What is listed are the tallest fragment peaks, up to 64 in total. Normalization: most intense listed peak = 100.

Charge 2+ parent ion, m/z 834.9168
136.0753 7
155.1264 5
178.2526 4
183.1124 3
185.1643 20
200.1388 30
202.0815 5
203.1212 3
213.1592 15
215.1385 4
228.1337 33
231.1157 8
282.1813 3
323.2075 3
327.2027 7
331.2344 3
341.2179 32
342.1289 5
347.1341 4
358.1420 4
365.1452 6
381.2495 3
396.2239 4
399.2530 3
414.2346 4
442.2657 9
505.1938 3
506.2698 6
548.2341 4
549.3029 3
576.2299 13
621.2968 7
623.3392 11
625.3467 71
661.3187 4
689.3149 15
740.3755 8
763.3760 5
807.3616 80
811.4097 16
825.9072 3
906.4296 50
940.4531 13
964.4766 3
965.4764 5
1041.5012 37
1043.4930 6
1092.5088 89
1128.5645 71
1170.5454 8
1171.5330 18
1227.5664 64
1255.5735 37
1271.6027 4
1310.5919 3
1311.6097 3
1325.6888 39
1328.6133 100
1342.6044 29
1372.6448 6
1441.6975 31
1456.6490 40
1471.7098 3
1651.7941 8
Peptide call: NLLTGETEADPEMIK(+8.01)
How sure: 99%
Molecular formula: C64[13C]6H117N15[15N]2O27S; Calculated mass: 1667.8168 Da; Share of listed intensity explained: 42%; Bond coverage: 11 of 14; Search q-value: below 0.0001; Organism: Homo sapiens; Neutral mass: 1667.819 Da; Order taken from the database: N1-L2, P11-E12, M13-I14
Annotation:
155.1264: y1
200.1388: a2
215.1385: LT internal
228.1337: b2
323.2075: b3-H2O
341.2179: b3
342.1289: DPE internal
358.1420: PEM internal
399.2530: y3
442.2657: b4
625.3467: y5
740.3755: y6
811.4097: y7
825.9072: p-H2O^2+
940.4531: y8
1041.5012: y9
1170.5454: y10
1227.5664: y11
1310.5919: y12-H2O
1328.6133: y12
1441.6975: y13

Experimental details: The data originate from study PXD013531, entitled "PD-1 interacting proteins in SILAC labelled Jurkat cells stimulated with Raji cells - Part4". Origin (species): Homo sapiens. Jurkat-PD-1-OST cells mixed with SILAC heavy (Lys8/Arg10) Raji cells plus SEE, lysed in n-dodecyl-β-maltoside, Strep-Tactin affinity purification, trypsin digestion; Orbitrap Fusion Lumos HCD data-dependent acquisition. The sample: strain: Jurkat T cells with heavy-labelled Raji B cells; material: PD-1-OST affinity-purified complexes from cell lysate; extract: Strep-Tactin affinity purification. The peptides result from digestion with trypsin. Analysis was carried out on Orbitrap Fusion Lumos. Multiply charged fragments may be listed at their singly charged m/z, since the data were charge-deconvoluted.